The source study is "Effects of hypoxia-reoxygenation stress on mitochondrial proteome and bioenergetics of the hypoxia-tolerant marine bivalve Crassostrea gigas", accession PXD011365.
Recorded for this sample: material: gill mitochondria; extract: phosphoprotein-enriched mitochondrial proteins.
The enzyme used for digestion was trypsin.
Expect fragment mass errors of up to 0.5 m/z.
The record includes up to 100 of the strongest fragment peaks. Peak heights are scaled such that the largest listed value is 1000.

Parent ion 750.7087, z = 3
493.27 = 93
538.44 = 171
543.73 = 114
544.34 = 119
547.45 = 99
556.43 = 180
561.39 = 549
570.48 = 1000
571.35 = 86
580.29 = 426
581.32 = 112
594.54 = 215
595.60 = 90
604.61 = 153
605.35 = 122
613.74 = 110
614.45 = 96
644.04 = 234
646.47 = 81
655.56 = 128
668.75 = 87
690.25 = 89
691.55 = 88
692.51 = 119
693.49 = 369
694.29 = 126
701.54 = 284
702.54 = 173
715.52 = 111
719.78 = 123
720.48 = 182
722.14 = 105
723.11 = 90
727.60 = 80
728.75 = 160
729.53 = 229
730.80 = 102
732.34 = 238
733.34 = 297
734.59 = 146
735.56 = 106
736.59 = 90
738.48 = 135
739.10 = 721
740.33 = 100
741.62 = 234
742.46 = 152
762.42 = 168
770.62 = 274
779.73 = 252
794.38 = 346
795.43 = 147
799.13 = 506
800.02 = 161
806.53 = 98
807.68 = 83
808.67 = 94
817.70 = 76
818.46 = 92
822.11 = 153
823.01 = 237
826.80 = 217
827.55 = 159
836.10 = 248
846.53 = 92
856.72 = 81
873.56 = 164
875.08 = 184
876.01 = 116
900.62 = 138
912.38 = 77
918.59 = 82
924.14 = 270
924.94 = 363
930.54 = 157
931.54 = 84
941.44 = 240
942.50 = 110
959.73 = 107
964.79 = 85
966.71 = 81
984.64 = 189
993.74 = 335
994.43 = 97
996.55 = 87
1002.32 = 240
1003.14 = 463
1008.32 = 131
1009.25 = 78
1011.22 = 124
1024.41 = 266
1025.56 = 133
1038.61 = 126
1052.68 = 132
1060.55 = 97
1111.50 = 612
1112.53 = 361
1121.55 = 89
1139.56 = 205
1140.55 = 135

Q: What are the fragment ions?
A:
- 493.27: b4+
- 556.43: b9++
- 570.48: y9++
- 580.29: y4+
- 581.32: y4+ 13C
- 613.74: y10++
- 693.49: y5+
- 694.29: y5+ 13C
- 727.60: y12++
- 794.38: y6+
- 795.43: y6+ 13C
- 836.10: b14++
- 900.62: b15++
- 941.44: y7+
- 942.50: y7+ 13C
- 993.74: y16++
- 1038.61: b17++
- 1111.50: b9+
- 1112.53: b9+ 13C
- 1139.56: y9+
- 1140.55: y9+ 13C

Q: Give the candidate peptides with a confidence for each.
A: TYLDRFDLSPTFTIEEFR (confident)

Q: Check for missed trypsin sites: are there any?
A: Uncut after R5; total 1.